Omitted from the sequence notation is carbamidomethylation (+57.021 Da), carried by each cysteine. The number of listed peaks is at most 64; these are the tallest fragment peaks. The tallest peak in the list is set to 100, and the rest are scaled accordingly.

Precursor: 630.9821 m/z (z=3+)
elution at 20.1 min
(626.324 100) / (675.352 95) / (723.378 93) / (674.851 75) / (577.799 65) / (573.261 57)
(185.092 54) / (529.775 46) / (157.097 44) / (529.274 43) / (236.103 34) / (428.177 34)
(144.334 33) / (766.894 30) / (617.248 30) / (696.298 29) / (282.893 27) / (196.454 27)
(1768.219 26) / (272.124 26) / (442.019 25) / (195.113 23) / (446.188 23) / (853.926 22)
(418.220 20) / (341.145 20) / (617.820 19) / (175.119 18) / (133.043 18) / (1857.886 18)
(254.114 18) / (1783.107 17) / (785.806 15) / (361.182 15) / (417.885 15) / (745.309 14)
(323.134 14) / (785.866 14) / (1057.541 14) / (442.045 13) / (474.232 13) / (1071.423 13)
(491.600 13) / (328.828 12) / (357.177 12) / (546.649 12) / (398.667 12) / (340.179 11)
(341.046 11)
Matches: {"SPSSSPPPPPPSSSSSRPR": "99%"}
Modified residues: none
Theoretical neutral mass: 1889.9232 Da
Matched intensity: 59%
Bonds covered: 9 of 18
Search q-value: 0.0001
From protein: Formin binding protein 1-like (FNBP1L, A0A671VM77)
Taxon: Sparus aurata
Precursor neutral mass: 1889.924 Da
Order not shown by the fragments: S1-P2, P10-P18
Annotation:
- y1, 175.119
- y10, 1057.541
- y10²⁺, 529.274
- y11²⁺, 577.799
- y12²⁺, 626.324
- y13²⁺, 674.851
- y14²⁺, 723.378
- y15²⁺, 766.894
- y17²⁺, 853.926
- b2, 185.092
- b3, 272.124
- b5, 446.188
- b3-H2O, 254.114
- b4-H2O, 341.145
- b5-H2O, 428.177
- a2, 157.097
- internal PP, 195.113
- y10²⁺ iso1, 529.775
- y13²⁺ iso1, 675.352

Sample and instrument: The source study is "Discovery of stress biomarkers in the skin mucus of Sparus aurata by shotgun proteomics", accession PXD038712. Sample source (organism): Sparus aurata. Enzymatic digestion was performed using trypsin. Instrument used: Q Exactive.